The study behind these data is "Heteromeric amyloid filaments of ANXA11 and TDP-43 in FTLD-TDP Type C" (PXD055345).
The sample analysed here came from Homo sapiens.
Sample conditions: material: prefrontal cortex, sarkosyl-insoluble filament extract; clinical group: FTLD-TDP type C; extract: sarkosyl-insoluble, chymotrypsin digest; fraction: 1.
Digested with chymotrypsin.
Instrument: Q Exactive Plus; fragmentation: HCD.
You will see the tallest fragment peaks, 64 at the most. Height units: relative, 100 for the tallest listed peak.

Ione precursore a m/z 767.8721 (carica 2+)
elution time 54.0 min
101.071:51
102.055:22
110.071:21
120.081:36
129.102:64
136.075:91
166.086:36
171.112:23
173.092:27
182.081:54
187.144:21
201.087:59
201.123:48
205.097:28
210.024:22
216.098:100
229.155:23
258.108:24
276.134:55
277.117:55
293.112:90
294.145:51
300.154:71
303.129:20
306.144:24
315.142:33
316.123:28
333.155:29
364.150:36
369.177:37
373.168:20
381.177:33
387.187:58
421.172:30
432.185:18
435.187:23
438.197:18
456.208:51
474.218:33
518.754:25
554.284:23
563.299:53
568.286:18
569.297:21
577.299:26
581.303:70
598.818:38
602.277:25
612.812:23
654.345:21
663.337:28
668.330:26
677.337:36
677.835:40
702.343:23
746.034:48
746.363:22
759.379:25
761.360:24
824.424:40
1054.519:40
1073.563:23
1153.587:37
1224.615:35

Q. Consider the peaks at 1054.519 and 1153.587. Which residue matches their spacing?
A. The separation is 99.068, consistent with valine (V) at residue mass 99.068.

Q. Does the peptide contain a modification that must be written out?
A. Yes. The peptide carries the following: cyclisation to pyroglutamate on the N-terminus.

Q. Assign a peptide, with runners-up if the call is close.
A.
1. [Gln->pyro-Glu]-QRALEKDTEVAEY (99%)

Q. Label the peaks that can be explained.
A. y(1) +Y at 182.081; b(5) at 581.303; b(7) +KD at 824.424; b(9) +TE at 1054.519; b(10) +V at 1153.587; b(10)^2 at 577.299; b(11) +A at 1224.615; b(11)^2 at 612.812; b(12)^2 +E at 677.337; y(2)-H2O at 293.112; y(3)-H2O at 364.150; b(5)-H2O at 563.299; b(9)-H2O^2 at 518.754; b(10)-H2O^2 at 568.286; b(12)-H2O^2 at 668.330; internal EVA at 300.154; internal EKD at 373.168; internal EKDT at 474.218; Imm-Q at 101.071; Imm-E at 102.055; Imm-Y at 136.075; b(12)^2 iso1 at 677.835